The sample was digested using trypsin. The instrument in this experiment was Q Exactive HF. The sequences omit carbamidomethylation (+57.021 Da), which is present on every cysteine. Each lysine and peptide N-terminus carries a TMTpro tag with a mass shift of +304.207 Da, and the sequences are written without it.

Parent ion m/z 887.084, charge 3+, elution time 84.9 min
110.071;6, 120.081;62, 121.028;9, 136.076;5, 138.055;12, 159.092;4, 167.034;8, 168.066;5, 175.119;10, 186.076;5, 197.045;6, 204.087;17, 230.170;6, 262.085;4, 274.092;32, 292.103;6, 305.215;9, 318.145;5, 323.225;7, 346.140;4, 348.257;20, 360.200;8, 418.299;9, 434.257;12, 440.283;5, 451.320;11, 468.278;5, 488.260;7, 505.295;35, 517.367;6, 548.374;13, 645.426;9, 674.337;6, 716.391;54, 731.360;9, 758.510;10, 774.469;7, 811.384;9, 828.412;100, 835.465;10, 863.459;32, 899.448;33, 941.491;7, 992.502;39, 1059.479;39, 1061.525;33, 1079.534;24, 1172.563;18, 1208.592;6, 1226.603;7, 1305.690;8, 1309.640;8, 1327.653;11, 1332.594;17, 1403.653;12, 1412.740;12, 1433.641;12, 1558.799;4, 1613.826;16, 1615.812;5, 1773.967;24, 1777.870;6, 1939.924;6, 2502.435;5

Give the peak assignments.
| m/z | ion |
|---|---|
| 828.41 | y7 |
| 120.08 | imm(F) |
| 716.39 | b4 |
| 992.50 | b6 |
| 1059.48 | y9 |
| 505.30 | b2 |
| 1061.53 | b7-H2O |
| 899.45 | y8 |
| 863.46 | b5 |
| 1079.53 | b7 |
| 1172.56 | y10 |
| 1332.59 | y11 |
| 1433.64 | y12 |
| 434.26 | b1 |
| 1327.65 | b9 |
| 175.12 | y1 |
| 835.47 | a5 |
| 731.36 | y6 |
| 811.38 | y7-NH3 |
| 305.22 | intact tag |
| 360.20 | y3 |
| 1309.64 | b9-H2O |
| 1226.60 | b8 |
| 488.26 | y4 |
| 1208.59 | b8-H2O |
| 674.34 | y5 |
| 159.09 | imm(W) |
| 262.09 | internal TC |

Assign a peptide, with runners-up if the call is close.
EAPNFESFTCLCAPGWQGQR, probability 99%

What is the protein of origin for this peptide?
Neurogenic locus notch homolog protein 2 (Notch2, Q9QW30), residues 850 to 869.